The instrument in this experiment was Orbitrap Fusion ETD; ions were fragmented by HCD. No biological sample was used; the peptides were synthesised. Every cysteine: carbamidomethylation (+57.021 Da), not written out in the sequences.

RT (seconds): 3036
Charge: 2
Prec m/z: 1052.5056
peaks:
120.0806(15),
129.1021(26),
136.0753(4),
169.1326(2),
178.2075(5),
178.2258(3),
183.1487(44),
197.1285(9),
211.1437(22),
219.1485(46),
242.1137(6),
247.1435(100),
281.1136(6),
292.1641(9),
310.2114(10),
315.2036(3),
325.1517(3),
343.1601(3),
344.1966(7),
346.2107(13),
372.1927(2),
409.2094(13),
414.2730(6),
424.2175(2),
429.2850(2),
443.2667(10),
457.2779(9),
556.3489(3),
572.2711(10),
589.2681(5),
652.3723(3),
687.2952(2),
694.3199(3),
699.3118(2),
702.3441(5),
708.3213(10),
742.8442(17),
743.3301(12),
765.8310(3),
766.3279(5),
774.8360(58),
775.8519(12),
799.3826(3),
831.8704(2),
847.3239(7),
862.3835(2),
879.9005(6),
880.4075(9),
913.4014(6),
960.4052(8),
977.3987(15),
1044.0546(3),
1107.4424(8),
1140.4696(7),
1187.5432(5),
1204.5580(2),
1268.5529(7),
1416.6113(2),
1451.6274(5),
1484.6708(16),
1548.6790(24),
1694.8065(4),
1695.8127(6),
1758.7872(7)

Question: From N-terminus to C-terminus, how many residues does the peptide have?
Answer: It has 18 residues.

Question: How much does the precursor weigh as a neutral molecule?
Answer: The m/z less the proton mass (1.00728), all multiplied by 2, is 2102.997 Da.

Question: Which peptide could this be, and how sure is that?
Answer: VFVPLPGSTVM(ox)LCDYKFD
Match probability: 99%
Close rivals: none in contention

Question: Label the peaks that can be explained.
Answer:
281.1136 y2
409.2094 y3
572.2711 y4
687.2952 y5
847.3239 y6
960.4052 y7
1107.4424 y8
1451.6274 y12
1548.6790 y13
774.8360 y13 2+
1758.7872 y15
879.9005 y15 2+
247.1435 b2
346.2107 b3
443.2667 b4
556.3489 b5
1695.8127 b15
1484.6708 y13-CH4SO
742.8442 y13-CH4SO 2+
765.8310 y13-H2O 2+
766.3279 y13-NH3 2+
1694.8065 y15-CH4SO
219.1485 a2
169.1326 internal VP-CO
183.1487 internal PL-CO
197.1285 internal VP
211.1437 internal PL
242.1137 internal PGS
292.1641 internal YK
310.2114 internal VPL
343.1601 internal PGST
344.1966 internal FVP
457.2779 internal FVPL
589.2681 internal PGSTVM(ox)
120.0806 Imm-F
136.0753 Imm-Y
880.4075 y15 2+ iso1

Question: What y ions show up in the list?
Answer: y2, y3, y4, y5, y6, y7, y8, y12, y13 and y15.

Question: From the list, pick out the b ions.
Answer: b2, b3, b4, b5 and b15.